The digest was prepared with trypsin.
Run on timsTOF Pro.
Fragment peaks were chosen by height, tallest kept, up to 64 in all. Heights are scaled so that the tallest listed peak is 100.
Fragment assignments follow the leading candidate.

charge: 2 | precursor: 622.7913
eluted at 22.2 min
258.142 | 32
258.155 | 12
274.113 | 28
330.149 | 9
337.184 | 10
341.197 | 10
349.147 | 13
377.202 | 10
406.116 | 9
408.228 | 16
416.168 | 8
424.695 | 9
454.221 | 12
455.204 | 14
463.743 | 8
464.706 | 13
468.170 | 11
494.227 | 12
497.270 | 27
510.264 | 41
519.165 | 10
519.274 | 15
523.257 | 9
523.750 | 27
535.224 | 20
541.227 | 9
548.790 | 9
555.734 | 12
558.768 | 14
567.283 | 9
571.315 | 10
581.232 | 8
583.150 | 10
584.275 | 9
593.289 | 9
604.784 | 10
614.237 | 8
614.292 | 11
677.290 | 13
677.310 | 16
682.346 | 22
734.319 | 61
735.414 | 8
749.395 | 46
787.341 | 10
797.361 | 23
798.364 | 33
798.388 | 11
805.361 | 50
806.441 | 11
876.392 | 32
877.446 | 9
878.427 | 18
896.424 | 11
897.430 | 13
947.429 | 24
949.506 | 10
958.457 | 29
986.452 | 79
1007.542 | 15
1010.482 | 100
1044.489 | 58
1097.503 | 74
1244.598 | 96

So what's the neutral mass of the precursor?
The m/z less the proton mass (1.00728), all multiplied by 2, is 1243.568 Da.

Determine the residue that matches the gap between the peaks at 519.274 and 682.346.
Gap 163.072: tyrosine (Y), residue mass 163.063.

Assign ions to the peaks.
mz,ion
258.142,y(2)-H2O
274.113,b(3)-H2O
349.147,b(4)
377.202,y(3)
519.274,y(5)
614.292,prec-NH3++
682.346,y(6)
797.361,b(8)
878.427,y(8)-H2O
896.424,y(8)
1010.482,y(10)
1097.503,y(11)

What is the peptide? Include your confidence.
FSGGVDYAATEK
Confidence in the match: 0.99

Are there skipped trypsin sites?
Zero missed sites.

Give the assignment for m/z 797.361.
You are looking at b(8) at m/z 797.361, which corresponds to the first 8 residues (FSGGVDYA), charge 1+.